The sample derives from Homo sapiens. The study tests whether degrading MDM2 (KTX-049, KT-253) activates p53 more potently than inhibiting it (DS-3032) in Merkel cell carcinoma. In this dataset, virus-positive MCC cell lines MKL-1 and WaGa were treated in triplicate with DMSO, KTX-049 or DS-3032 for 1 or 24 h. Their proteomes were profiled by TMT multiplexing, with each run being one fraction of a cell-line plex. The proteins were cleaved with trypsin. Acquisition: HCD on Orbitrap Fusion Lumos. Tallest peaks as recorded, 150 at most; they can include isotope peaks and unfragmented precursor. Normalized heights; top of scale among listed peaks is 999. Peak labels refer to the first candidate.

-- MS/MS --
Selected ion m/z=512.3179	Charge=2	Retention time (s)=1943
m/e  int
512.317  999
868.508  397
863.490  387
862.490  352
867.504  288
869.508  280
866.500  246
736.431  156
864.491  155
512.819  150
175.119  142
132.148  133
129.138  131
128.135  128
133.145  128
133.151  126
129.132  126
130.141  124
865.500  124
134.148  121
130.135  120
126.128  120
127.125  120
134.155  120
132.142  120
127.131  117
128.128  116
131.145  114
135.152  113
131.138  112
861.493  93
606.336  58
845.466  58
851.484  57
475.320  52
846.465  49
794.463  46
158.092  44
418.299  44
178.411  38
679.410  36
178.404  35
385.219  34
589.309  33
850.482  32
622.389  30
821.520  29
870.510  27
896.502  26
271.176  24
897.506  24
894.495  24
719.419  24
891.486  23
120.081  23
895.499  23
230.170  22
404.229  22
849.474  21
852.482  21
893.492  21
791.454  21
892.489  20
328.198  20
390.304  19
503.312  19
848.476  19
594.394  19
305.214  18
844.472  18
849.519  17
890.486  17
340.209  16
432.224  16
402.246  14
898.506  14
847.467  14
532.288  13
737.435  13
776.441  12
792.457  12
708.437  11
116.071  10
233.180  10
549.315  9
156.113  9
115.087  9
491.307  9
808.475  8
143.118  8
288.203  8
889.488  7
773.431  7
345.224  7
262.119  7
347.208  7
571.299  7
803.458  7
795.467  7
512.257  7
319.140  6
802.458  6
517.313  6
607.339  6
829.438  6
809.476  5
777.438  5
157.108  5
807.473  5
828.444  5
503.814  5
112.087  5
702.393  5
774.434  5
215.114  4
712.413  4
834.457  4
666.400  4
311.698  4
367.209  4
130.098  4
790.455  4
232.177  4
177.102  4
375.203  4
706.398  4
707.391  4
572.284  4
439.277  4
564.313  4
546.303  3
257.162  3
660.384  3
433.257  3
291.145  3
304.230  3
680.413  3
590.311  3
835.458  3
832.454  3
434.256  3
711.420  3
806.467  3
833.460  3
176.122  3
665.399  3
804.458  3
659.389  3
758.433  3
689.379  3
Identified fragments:
y1	175.119
y2	288.203
y3	345.224
y4	402.246
y5	549.315
y6	606.336
b1	418.299
b2	475.320
b3	622.389
b4	679.410
b5	736.431
b6	849.519
y1-H2O	157.108
y1-NH3	158.092
y2-NH3	271.176
y3-NH3	328.198
y4-NH3	385.219
y5-NH3	532.288
y6-NH3	589.309
a1	390.304
a3	594.394
a5	708.437
a6	821.520
precursor-H2O++	503.312
precursor++	512.317
internal GFG	262.119
internal GFGG	319.140
internal FGGL	375.203
imm R-NH3	112.087
imm F	120.081
whole tag	305.214
reporter	126.128
reporter	127.125
reporter	127.131
reporter	128.128
reporter	128.135
reporter	129.132
reporter	129.138
reporter	130.135
reporter	130.141
reporter	131.138
reporter	131.145
reporter	132.142
reporter	132.148
reporter	133.145
reporter	133.151
reporter	134.148
reporter	134.155
reporter	135.152
y1 iso1	176.122
precursor-H2O++ iso1	503.814
precursor++ iso1	512.819
y6-NH3 iso1	590.311
y6 iso1	607.339
b4 iso1	680.413
b5 iso1	737.435
Proposed sequence: (tmtpro)-LGFGGLR
Probability correct: 99%
Modifications: a TMTpro tag on the N-terminus
Formula: C41[13C]7H79N11[15N]2O11
Theoretical neutral mass: 1022.6198 Da
Explained intensity: 56%
Bonds covered: 6 of 6
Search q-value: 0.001
Protein's organism: Homo sapiens